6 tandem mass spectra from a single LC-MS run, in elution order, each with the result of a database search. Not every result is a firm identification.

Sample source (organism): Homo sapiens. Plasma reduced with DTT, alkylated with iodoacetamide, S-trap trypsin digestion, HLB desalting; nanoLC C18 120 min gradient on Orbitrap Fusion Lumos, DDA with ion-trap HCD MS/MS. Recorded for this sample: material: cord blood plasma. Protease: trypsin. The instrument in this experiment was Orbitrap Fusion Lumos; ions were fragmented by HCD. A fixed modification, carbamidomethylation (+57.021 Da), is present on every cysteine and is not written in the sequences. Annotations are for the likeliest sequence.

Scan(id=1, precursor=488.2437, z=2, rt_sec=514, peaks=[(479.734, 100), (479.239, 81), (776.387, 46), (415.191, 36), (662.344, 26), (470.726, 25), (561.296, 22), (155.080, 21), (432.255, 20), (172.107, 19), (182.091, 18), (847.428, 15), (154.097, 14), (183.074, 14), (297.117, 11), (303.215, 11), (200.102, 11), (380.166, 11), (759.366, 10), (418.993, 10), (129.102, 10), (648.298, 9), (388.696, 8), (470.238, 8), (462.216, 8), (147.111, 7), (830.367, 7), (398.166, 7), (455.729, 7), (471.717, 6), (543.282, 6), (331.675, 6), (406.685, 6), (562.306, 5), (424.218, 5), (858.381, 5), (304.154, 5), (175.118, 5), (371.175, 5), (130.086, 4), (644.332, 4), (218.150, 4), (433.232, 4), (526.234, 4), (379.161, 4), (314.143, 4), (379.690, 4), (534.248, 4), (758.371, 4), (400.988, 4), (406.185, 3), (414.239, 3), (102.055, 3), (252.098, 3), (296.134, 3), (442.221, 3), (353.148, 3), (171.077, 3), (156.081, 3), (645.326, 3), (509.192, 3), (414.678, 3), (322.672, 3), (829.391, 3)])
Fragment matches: y1+ +K 147.111; y2+ +R 303.215; y3+ +E 432.255; y4+ +E 561.296; y5+ +T 662.344; y5++ 331.675; y6+ +N 776.387; y6++ 388.696; y7+ +A 847.428; y7++ 424.218; b2+ +QA 200.102; b3+ +N 314.143; b4+ +T 415.191; y1-H2O+ 129.102; y1-NH3+ 130.086; y3-H2O+ 414.239; y4-H2O+ 543.282; y5-H2O+ 644.332; y5-H2O++ 322.672; y6-H2O+ 758.371; y6-NH3+ 759.366; y6-H2O++ 379.690; b2-H2O+ 182.091; b2-NH3+ 183.074; b3-H2O+ 296.134; b3-NH3+ 297.117; b4-NH3+ 398.166; b7-H2O++ 406.185; a2+ 172.107; precursor-H2O++ 479.239; precursor-NH3++ 479.734; E immonium 102.055
Suggested sequence: QANTEERK
Chance of being right: 99%
Neutral mass: 974.473 Da

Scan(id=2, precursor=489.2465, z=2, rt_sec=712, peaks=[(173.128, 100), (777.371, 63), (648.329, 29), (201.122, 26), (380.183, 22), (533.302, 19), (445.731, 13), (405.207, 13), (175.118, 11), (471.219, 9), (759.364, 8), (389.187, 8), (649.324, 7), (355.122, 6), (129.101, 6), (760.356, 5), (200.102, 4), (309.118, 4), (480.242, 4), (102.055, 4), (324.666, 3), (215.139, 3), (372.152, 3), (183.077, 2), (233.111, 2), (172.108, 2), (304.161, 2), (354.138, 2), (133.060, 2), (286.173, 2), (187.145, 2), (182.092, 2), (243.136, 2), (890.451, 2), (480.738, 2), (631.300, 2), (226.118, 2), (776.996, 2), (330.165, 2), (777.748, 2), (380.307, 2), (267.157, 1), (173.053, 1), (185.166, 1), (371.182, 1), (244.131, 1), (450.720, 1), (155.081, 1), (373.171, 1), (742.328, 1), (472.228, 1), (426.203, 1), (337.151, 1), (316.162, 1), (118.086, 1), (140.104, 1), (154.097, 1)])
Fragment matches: y1+ +R 175.118; y2+ +E 304.161; y3+ +T 405.207; y4+ +K 533.302; y4++ 267.157; y5+ +D 648.329; y5++ 324.666; y6+ +E 777.371; y6++ 389.187; y7+ +L 890.451; y7++ 445.731; b2+ +SL 201.122; b3+ +E 330.165; y5-NH3+ 631.300; y6-H2O+ 759.364; y6-H2O++ 380.183; a2+ 173.128; precursor-H2O++ 480.242; precursor-NH3++ 480.738; int. EDK 373.171; E immonium 102.055
Suggested sequence: SLEDKTER
Chance of being right: 99%
Neutral mass: 976.478 Da

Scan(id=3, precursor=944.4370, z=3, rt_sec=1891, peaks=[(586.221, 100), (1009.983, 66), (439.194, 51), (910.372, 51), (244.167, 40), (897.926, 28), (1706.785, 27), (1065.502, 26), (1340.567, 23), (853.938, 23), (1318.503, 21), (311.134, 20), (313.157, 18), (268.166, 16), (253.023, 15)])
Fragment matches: y8+ 910.372; y12+ 1340.567; b3+ +(pyro)-QAQ 311.134; b4+ +Q 439.194; b5+ +M(ox) 586.221; b16+ 1706.785; b19++ +SKP 1009.983; y20-NH3++ 1065.502
Suggested sequence: (pyro)-QAQQM(ox)VQPQSPVAVSQSKPGCYDNGK
Chance of being right: 90%
Neutral mass: 2830.289 Da

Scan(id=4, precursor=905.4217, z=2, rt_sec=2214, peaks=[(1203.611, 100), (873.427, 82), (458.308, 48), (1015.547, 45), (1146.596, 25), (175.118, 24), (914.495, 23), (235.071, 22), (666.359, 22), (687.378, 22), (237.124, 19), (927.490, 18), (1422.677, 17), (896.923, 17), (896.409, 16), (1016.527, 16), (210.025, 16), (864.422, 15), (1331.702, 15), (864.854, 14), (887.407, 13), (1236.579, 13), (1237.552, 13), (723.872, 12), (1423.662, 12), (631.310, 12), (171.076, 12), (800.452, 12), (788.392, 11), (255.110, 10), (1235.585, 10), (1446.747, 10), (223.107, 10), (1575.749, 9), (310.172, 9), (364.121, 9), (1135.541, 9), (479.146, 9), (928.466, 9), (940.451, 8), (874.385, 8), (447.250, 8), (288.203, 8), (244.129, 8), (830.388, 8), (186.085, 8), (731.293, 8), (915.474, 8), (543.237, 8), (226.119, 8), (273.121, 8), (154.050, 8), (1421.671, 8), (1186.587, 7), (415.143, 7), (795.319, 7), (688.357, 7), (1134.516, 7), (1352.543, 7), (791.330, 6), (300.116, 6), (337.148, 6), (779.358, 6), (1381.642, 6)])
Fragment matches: y1+ +R 175.118; y2+ +L 288.203; y4+ +GL 458.308; y6+ +ND 687.378; y7+ +I 800.452; y8+ +N 914.495; y9+ +T 1015.547; y10+ +M 1146.596; y11+ +G 1203.611; y12+ +K 1331.702; y12++ 666.359; y13+ +D 1446.747; y13++ 723.872; y14+ +E 1575.749; y14++ 788.392; b2+ +SM(ox) 235.071; b3+ +E 364.121; b4+ +D 479.146; b12+ 1352.543; y11-NH3+ 1186.587; b2-CH4SO+ 171.076; b3-CH4SO+ 300.116; b4-CH4SO+ 415.143; b5-CH4SO+ 543.237; precursor-CH4SO++ 873.427; precursor-H2O++ 896.409; precursor-NH3++ 896.923; int. DK 244.129
Suggested sequence: SM(ox)EDKGMTNINDGLLR
Chance of being right: 99%
Neutral mass: 1808.829 Da

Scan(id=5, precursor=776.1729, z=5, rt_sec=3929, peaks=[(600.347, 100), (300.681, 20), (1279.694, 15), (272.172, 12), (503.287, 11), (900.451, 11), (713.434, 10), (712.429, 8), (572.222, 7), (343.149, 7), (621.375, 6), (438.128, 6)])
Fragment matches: y4+ 503.287; y5+ +P 600.347; y5++ 300.681; y6+ +I 713.434; b5+ 572.222
Suggested sequence: DNENVVNEYSSELEKHQLYIDETVNSNIPTNLR
Chance of being right: 60%
Other candidates: none of these (40%)
Neutral mass: 3875.828 Da

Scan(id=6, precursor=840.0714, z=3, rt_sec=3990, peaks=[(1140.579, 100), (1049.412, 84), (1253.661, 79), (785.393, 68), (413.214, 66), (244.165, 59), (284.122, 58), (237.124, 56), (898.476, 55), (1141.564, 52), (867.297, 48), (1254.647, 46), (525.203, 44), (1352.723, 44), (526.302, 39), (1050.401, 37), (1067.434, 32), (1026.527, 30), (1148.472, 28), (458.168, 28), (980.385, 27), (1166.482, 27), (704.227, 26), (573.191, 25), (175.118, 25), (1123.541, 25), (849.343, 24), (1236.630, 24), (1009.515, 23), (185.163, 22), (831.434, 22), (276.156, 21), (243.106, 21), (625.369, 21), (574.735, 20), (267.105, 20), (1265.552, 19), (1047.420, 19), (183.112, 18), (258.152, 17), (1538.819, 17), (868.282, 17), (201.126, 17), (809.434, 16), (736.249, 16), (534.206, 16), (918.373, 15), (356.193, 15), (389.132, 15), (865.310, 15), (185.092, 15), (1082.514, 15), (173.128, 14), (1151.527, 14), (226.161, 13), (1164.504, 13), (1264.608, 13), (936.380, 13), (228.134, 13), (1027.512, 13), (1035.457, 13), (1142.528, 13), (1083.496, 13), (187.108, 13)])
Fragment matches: y2+ +EK 276.156; y3+ +H 413.214; y4+ +L 526.302; y5+ +V 625.369; y6+ +C 785.393; y7+ +L 898.476; y8+ +Q 1026.527; y9+ +N 1140.579; y10+ +L 1253.661; y11+ +V 1352.723; y13+ +SV 1538.819; b3+ +MPC 389.132; b6+ +AED 704.227; b7+ +Y 867.297; b8+ +L 980.385; b9+ +S 1067.434; b10+ +V 1166.482; b11+ +V 1265.552; y8-NH3+ 1009.515; y9-NH3+ 1123.541; y10-NH3+ 1236.630; b9-H2O+ 1049.412; b10-H2O+ 1148.472; int. SV 187.108; int. LN 228.134; int. NQ 243.106; int. LNQ 356.193; int. PCAE 458.168; int. PCAED 573.191
Suggested sequence: MPCAEDYLSVVLNQLCVLHEK
Chance of being right: 98%
Neutral mass: 2517.192 Da